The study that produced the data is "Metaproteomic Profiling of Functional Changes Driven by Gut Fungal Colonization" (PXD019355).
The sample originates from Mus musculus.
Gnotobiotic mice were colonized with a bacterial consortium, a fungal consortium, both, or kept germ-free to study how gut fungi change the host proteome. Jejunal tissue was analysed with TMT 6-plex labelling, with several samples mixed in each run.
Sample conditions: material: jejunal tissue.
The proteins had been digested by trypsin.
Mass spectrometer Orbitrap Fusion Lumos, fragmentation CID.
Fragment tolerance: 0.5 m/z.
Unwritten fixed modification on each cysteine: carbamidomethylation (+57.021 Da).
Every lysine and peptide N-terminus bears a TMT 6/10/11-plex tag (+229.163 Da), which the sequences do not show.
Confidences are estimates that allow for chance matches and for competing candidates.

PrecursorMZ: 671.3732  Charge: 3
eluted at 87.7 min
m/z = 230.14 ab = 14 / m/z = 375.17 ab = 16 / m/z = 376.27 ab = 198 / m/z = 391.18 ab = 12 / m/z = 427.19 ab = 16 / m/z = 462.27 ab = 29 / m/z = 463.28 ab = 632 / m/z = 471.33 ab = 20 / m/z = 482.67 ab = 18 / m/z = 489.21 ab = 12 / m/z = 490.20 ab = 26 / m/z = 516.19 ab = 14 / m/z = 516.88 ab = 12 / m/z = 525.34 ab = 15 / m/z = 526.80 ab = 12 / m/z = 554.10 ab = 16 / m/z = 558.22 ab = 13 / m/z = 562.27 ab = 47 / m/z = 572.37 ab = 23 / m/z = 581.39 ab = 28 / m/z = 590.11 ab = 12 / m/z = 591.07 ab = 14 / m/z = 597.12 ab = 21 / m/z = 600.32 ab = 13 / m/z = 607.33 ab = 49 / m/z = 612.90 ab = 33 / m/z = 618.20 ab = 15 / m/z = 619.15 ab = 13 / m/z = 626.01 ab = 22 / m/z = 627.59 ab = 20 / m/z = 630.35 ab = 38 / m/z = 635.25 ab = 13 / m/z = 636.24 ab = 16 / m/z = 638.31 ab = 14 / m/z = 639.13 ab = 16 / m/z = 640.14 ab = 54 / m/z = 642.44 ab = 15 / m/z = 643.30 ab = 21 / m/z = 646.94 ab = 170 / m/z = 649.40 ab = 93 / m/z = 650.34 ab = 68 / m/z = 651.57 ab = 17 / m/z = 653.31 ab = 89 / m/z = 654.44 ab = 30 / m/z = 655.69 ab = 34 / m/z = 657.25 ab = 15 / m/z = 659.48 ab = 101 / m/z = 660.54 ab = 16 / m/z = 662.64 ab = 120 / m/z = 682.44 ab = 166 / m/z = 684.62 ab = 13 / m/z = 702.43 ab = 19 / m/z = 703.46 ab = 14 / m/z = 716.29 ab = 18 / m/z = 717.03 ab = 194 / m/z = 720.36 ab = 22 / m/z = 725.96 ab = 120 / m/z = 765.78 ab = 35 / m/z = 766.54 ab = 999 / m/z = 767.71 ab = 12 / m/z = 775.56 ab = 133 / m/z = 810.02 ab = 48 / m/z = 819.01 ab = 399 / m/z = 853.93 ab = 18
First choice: IQFGSDSSQLASVSK
Probability correct: 0.99
Molecular formula: C82[13C]8H148N20[15N]2O29 | Calculated monoisotopic mass: 2011.0992 Da | Explained intensity: 72% | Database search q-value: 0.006 | Neutral mass: 2011.098 Da | Residues whose order the peaks leave open: I1-S5, D6-L10
Labelled peaks:
y1: 376.27
y2: 463.28
y3: 562.27
b9-H2O++: 581.39
y10++: 626.01
b10++: 646.94
y4: 649.40
b11++: 682.44
b12-H2O++: 717.03
y5: 720.36
b12++: 725.96
b13-H2O++: 766.54
b13++: 775.56
b14-H2O++: 810.02
b14++: 819.01